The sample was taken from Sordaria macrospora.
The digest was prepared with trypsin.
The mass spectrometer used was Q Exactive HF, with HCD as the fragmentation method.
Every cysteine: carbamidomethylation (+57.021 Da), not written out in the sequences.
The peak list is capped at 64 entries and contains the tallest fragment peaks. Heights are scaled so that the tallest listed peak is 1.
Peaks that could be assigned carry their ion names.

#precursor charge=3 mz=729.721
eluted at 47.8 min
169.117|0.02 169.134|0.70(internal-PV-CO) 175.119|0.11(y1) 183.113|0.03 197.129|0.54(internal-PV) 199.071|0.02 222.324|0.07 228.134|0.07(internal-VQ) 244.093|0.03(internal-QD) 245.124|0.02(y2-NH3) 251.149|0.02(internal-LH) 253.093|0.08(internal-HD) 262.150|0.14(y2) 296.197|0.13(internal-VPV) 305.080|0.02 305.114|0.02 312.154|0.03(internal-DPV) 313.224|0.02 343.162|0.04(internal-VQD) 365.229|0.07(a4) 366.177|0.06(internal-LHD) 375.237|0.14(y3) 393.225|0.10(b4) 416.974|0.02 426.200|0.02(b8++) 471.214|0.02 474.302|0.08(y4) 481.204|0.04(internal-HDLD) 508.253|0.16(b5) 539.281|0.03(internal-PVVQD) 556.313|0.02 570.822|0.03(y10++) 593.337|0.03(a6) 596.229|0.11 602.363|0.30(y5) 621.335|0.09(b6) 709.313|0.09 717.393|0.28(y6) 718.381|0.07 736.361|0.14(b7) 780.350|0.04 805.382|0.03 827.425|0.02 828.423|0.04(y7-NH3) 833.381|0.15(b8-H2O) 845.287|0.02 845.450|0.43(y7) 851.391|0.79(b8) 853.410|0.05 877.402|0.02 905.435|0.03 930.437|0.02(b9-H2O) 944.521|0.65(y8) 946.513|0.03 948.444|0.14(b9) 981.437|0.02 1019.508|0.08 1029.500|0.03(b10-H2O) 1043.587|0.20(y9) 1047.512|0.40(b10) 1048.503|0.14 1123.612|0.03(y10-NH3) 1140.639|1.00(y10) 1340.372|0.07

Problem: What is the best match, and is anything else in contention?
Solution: AALHDLDDPVPVVQDQVISR, 99%

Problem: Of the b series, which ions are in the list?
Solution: b4, b5, b6, b7, b8, b9 and b10.

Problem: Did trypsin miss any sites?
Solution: No missed cleavages.